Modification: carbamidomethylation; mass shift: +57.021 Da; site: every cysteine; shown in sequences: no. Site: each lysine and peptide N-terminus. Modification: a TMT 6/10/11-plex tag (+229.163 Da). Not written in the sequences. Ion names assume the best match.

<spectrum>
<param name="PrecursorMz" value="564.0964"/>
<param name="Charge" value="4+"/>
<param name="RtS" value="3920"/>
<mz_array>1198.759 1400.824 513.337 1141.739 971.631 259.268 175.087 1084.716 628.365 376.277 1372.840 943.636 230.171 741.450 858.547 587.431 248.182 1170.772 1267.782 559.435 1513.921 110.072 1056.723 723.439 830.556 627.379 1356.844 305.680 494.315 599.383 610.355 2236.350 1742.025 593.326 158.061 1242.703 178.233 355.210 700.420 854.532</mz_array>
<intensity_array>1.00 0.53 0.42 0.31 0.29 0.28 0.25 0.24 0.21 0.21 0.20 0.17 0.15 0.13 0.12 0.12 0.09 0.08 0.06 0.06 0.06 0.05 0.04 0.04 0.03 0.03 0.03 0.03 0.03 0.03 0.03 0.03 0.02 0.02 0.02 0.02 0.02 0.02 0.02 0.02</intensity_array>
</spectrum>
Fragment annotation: 110.072: imm H; 230.171: whole tag; 305.680: y3-NH3^2; 376.277: y1; 513.337: y2; 559.435: a1; 587.431: b1; 610.355: y3-NH3; 627.379: y3; 723.439: y4-NH3; 830.556: a4; 858.547: b4; 943.636: a5; 971.631: b5; 1056.723: a6; 1084.716: b6; 1141.739: b7; 1170.772: a8; 1198.759: b8; 1372.840: a9; 1400.824: b9; 1513.921: b10
Proposed peptide: KPSSILGGW[+15.9949]IINHK, probable, 90%
Mods: oxidation on W9; Molecular formula: C96[13C]12H176N23[15N]3O25; Share of listed intensity explained: 76%; Backbone bonds with an ion: 11 of 13; Species: Bacillus subtilis; Order not fixed by the main ion series: P2-S4

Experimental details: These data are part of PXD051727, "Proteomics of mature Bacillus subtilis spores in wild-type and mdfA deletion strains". Organism: Bacillus subtilis PY79. Experimental condition: strain: PY79; material: mature spores; extract: high pH reversed-phase peptide fraction; fraction: 8. The protease used was trypsin. The peptides were measured on Orbitrap Fusion.